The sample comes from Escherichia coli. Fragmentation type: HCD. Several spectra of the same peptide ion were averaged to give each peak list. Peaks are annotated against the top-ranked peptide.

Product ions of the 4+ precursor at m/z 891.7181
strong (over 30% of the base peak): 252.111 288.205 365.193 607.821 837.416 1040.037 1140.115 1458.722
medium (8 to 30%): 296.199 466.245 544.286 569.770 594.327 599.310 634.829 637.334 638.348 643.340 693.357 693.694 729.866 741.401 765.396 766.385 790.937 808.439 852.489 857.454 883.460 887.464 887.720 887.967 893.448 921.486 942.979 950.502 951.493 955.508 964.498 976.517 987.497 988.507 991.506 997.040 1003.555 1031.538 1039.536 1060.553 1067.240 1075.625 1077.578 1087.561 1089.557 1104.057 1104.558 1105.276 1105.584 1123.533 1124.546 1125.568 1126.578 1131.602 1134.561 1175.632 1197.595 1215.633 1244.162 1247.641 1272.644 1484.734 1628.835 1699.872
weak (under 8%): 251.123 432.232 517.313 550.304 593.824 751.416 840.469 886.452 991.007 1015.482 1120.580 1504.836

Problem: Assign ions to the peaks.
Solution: 288.205 -> y2, 637.334 -> y5, 766.385 -> y6, 837.416 -> y7, 950.502 -> y8, 1087.561 -> y9, 544.286 -> y9++, 1215.633 -> y10, 1272.644 -> y11, 1458.722 -> y12, 729.866 -> y12++, 1628.835 -> y14, 1699.872 -> y15, 942.979 -> y17++, 1140.115 -> y21++, 1175.632 -> y22++, 1244.162 -> y23++, 1067.240 -> y30+++, 252.111 -> b2, 365.193 -> b3, 466.245 -> b4, 765.396 -> b7, 893.448 -> b8, 964.498 -> b9, 1077.578 -> b10, 607.821 -> b11++, 643.340 -> b12++, 741.401 -> b14++, 790.937 -> b15++, 840.469 -> b16++, 997.040 -> b20++, 976.517 -> b28+++, 1131.602 -> y21-NH3++, 1060.553 -> b10-NH3, 1197.595 -> b11-NH3, 599.310 -> b11-NH3++, 634.829 -> b12-NH3++, 887.464 -> parent-NH3++++, 296.199 -> int(PVV), 638.348 -> y5 iso1, 887.720 -> parent-NH3++++ iso1, 887.967 -> parent-NH3++++ iso2, 951.493 -> y8 iso1

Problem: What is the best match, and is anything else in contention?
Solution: NHLTGEIQALHAPVVVNAAGIWGQHIAEYADLR (99%)